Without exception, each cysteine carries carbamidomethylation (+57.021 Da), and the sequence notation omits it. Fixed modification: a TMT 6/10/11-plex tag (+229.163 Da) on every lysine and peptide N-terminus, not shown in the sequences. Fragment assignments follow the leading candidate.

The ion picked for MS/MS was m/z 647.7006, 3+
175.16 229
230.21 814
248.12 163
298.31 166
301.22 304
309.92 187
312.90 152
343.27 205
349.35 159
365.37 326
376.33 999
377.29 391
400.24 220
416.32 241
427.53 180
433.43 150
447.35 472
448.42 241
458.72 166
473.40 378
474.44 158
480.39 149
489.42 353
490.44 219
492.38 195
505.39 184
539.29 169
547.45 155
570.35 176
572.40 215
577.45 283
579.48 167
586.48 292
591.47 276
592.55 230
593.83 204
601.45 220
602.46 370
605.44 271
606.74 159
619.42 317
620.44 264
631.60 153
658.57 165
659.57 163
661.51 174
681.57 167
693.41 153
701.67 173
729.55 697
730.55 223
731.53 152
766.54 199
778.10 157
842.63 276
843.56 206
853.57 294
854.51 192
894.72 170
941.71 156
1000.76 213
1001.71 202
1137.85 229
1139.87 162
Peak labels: 376.33 [y1]; 505.39 [y2]; 619.42 [y3]; 766.54 [y4]; 853.57 [y5]; 427.53 [y5²⁺]; 1000.76 [y6]; 416.32 [b2]; 473.40 [b3]; 601.45 [b4]; 729.55 [b5]; 365.37 [b5²⁺]; 842.63 [b6]; 941.71 [b7]; 602.46 [y3-NH3]; 579.48 [b9-H2O²⁺]; 474.44 [b3 isotope]; 730.55 [b5 isotope]; 854.51 [y5 isotope]
Proposed peptides:
1. SVGQQLVFSFNEK	0.99
PTMs: only the fixed ones; Elemental formula: C83[13C]8H143N19[15N]2O25; Theoretical neutral mass: 1940.0773 Da; Bonds covered: 11 of 12; Protein: Vesicle-fusing ATPase (NSF, P46459); Taxon: Homo sapiens; Precursor neutral mass: 1940.080 Da; Cleavage: one end was not made by the enzyme; Residues the ladder does not order: S1-V2

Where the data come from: Species sampled: Homo sapiens. The proteins had been digested by trypsin. The fragmentation method was HCD, and the measurements were made on Orbitrap Fusion. The fragment scans are low resolution (about ±0.5 m/z).